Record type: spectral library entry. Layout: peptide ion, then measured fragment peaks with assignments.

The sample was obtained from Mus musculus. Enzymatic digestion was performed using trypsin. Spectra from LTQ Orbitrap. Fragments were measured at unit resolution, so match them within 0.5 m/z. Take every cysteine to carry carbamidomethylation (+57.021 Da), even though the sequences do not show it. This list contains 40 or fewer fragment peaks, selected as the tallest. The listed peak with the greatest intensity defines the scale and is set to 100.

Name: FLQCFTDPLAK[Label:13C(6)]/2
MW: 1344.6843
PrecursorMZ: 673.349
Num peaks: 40
261.11 14 b2
389.26 13 b3
414.24 10
419.07 14
434.27 79 y4
519.46 18
527.82 19
528.51 10
534.42 86
541.20 8
543.35 72 y9(2+)
549.32 54 y5 or b4
550.28 13
598.77 14
611.05 9
619.56 8
620.41 23
632.43 9 y6-18
635.61 8
641.67 24
642.57 25
650.53 87 y6
651.58 34 y6+i
654.51 18
655.57 45
659.50 11
662.07 10
664.25 99 prec-18(2+)
665.00 28
696.45 16 b5
779.37 10 b6-18
796.81 17
797.55 58 y7
912.32 38 b7
940.38 9
957.50 100 y8
1068.59 23 y9-17
1085.67 25 y9
1122.64 13 b9
1193.50 32 b10
ID confidence: confident

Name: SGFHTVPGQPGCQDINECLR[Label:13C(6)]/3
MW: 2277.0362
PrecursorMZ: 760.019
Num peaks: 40
454.35 4 y3
456.52 3
583.38 4 y4
607.57 3
611.39 9 b6-18
612.38 3 b6-18+i
613.53 4 b12(2+)
629.47 20 b6
630.44 6 b6+i
668.52 3 b13-18(2+)
676.00 5
677.22 6
682.76 4
684.36 100 y11(2+)
685.09 51
697.38 9 y5
717.49 4
735.15 3 b14(2+)
739.69 9 y12-18(2+) or y12-17(2+)
742.38 3
743.42 4
748.61 9 y12(2+)
782.59 5 b15-18(2+)
791.73 13 b15(2+)
810.62 3
817.24 6
825.58 62 y14(2+)
826.53 7
848.69 5 b16(2+)
893.46 4 b9-18
911.48 50 b9
912.52 23 b9+i
913.50 8
925.49 9 y7
993.18 3 b18(2+)
1049.53 6 b19(2+)
1050.29 5
1053.61 5 y8
1367.63 6 y11
1368.75 3 y11+i
ID confidence: confident

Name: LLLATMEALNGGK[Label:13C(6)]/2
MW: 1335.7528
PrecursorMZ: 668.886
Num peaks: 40
267.26 11 y3
381.39 27
400.16 15
494.22 20 y5 or b5-18
538.84 27
546.70 32 y11-18(2+)
547.39 25
555.74 15 y11(2+)
565.29 18 y6
595.60 11
626.23 14
633.18 18
640.26 18
642.49 18
643.27 15
646.24 12
649.59 13
650.30 19
651.33 43
654.90 21
655.58 29
657.47 27
659.87 100 prec-18(2+)
660.84 11
678.02 12
694.37 50 y7
771.77 13
819.03 13
825.29 37 y8
836.75 16
843.28 15 b8
872.55 11
926.31 51 y9
938.15 17
956.33 28 b9
963.49 12
997.22 30 y10
1069.78 12
1110.41 35 y11
1135.22 12
ID confidence: confident

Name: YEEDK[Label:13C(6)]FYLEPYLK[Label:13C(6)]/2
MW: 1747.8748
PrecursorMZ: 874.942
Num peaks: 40
525.80 23
526.47 73 y4
537.30 23 b4
637.33 29
655.51 18 y5
671.38 15 b5
709.87 76
710.74 25
718.20 27
719.91 25
723.25 16
728.94 25 y11(2+)
742.77 18
745.75 17
768.58 36 y6
800.46 22 b6-18
818.49 39 b6
831.53 37
853.28 16
855.68 14
856.84 48
857.65 66
865.28 100
866.10 44
931.00 22
931.67 66 y7
981.47 18 b7
1078.57 81 y8
1079.59 16 y8+i
1094.61 30 b8
1205.56 14 b9-18
1212.44 21
1213.10 16
1222.93 17
1223.62 65 b9
1224.73 22 b9+i
1327.66 19
1456.82 16 y11
1483.78 17 b11
1596.93 16 b12
ID confidence: confident

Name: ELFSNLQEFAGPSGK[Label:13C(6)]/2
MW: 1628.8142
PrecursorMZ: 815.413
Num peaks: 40
394.33 12 y4
451.30 40 y5
522.46 26 y6
626.42 14
656.03 10
669.36 36 y7
685.89 17
686.59 33
694.58 26 y13(2+)
715.65 16
719.48 10
737.23 10
788.87 14
793.37 56
794.37 16
797.34 100
798.30 81
801.44 10
805.87 41
806.61 64 prec-18(2+)
908.59 10
926.55 46 y9
943.51 23 b8-18
951.70 11
1003.45 16
1039.49 28 y10
1070.32 14
1071.09 10
1090.41 20 b9-18
1091.46 10 b9-18+i
1108.43 11 b9
1116.53 11
1153.57 16 y11
1161.32 14
1162.54 13
1179.64 18 b10
1236.59 17 b11
1240.72 34 y12
1344.77 16
1420.58 10 b13
ID confidence: confident